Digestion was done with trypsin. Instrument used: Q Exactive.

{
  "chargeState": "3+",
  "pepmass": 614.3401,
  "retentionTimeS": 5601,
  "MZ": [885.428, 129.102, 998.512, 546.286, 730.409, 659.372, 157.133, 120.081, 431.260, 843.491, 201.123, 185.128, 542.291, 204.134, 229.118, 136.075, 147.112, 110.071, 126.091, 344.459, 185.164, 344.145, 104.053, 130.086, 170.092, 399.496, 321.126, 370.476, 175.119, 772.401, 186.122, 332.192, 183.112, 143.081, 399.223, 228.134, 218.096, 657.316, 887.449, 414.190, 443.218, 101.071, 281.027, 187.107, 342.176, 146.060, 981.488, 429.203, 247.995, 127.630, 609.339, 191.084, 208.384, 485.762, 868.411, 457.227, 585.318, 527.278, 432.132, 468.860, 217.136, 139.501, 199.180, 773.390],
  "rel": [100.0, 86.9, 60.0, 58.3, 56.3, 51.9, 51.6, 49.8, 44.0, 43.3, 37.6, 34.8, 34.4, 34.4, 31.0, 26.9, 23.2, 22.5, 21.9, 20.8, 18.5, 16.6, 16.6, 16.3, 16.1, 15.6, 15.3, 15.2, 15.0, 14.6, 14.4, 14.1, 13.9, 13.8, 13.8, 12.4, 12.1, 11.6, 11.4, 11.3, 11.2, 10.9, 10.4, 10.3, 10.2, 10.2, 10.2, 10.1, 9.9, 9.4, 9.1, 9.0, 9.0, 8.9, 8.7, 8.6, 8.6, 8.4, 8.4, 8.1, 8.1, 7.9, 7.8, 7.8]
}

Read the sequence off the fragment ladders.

The precursor ion at m/z 614.3401 carries charge 3+, so its neutral mass is 1839.998 Da.

Beginning at water plus a proton (19.018), read the y ions from the C-terminus:
y1 147.112: +128.094 = K
y2 204.134: +57.022 = G
y3 332.192: +128.058 = Q
y4 431.260: +99.068 = V
y5 546.286: +115.026 = D
y6 659.372: +113.086 = L/I
y7 730.409: +71.037 = A
y8 843.491: +113.082 = L/I
Difference between MH+ and the last y ion: 997.51 = a gap, not read here

b series from the N-terminal end, starting value H+ (1.007):
b2 229.118: +228.111 = a gap that may be D + L/I, or E + V, or M + P (this step gives no order)
b3 344.145: +115.027 = D
b4 457.227: +113.082 = L/I
b5 585.318: +128.091 = K
b(n) 885.428: +300.110 = a gap that may be H + Y, or N + W (this step gives no order)
b(n) 998.512: +113.084 = L/I

From these steps alone: [228.111]DLK[300.110]LLALDVQGK. Leu and Ile weigh the same, so both are written L.

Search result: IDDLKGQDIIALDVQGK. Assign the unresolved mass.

228.111: ID, 228.111 by calculation
300.110: GQD, 300.107 by calculation
Peptide mass: 1839.994 Da (calculated).

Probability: 99%
Fragment assignments:
101.071	imm(Q)
129.102	y1-18
130.086	y1-17
147.112	y1
157.133	internal-IA-28
185.128	internal-IA
186.122	y2-18
187.107	y2-17
201.123	a2
204.134	y2
228.134	internal-VQ
229.118	b2
332.192	y3
344.145	b3
399.223	internal-ALDV
431.260	y4
443.218	b8^2
457.227	b4
546.286	y5
585.318	b5
659.372	y6
730.409	y7
843.491	y8
868.411	b8-17
885.428	b8
981.488	b9-17
998.512	b9